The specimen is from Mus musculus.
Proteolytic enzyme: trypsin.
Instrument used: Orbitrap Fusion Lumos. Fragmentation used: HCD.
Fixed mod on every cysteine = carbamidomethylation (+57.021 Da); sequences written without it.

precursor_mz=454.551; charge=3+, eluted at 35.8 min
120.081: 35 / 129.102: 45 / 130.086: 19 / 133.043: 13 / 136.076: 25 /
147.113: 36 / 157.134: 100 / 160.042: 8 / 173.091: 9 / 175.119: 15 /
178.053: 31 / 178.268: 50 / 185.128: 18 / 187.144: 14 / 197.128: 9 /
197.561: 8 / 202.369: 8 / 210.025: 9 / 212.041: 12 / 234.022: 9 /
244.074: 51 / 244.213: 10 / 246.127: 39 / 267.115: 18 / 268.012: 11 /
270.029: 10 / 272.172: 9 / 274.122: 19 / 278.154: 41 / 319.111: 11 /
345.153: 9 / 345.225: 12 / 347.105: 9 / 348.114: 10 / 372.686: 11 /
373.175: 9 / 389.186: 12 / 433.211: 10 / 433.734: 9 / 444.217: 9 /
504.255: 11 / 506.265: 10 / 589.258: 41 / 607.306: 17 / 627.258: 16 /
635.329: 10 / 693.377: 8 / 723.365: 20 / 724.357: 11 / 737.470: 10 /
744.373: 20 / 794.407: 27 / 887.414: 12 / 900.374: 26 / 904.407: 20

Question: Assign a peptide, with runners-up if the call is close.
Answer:
1. ALCLCHTVEMK [very strong]

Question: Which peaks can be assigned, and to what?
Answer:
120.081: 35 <n/a> / 129.102: 45 <y1-H2O> / 130.086: 19 <y1-NH3> / 133.043: 13 <immonium C(cam)> / 136.076: 25 <n/a> /
147.113: 36 <y1> / 157.134: 100 <a2> / 160.042: 8 <n/a> / 173.091: 9 <n/a> / 175.119: 15 <n/a> /
178.053: 31 <n/a> / 178.268: 50 <n/a> / 185.128: 18 <b2> / 187.144: 14 <n/a> / 197.128: 9 <n/a> /
197.561: 8 <n/a> / 202.369: 8 <n/a> / 210.025: 9 <n/a> / 212.041: 12 <n/a> / 234.022: 9 <n/a> /
244.074: 51 <n/a> / 244.213: 10 <n/a> / 246.127: 39 <n/a> / 267.115: 18 <n/a> / 268.012: 11 <n/a> /
270.029: 10 <n/a> / 272.172: 9 <n/a> / 274.122: 19 <n/a> / 278.154: 41 <y2> / 319.111: 11 <n/a> /
345.153: 9 <b3> / 345.225: 12 <n/a> / 347.105: 9 <n/a> / 348.114: 10 <n/a> / 372.686: 11 <y6++> /
373.175: 9 <n/a> / 389.186: 12 <y3-H2O> / 433.211: 10 <n/a> / 433.734: 9 <n/a> / 444.217: 9 <n/a> /
504.255: 11 <n/a> / 506.265: 10 <y4> / 589.258: 41 <y9++> / 607.306: 17 <y5> / 627.258: 16 <n/a> /
635.329: 10 <n/a> / 693.377: 8 <n/a> / 723.365: 20 <n/a> / 724.357: 11 <n/a> / 737.470: 10 <n/a> /
744.373: 20 <y6> / 794.407: 27 <n/a> / 887.414: 12 <n/a> / 900.374: 26 <n/a> / 904.407: 20 <y7>

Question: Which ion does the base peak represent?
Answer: m/z 157.134 is identified as a2, representing the first 2 residues (AL), charge 1+, minus CO.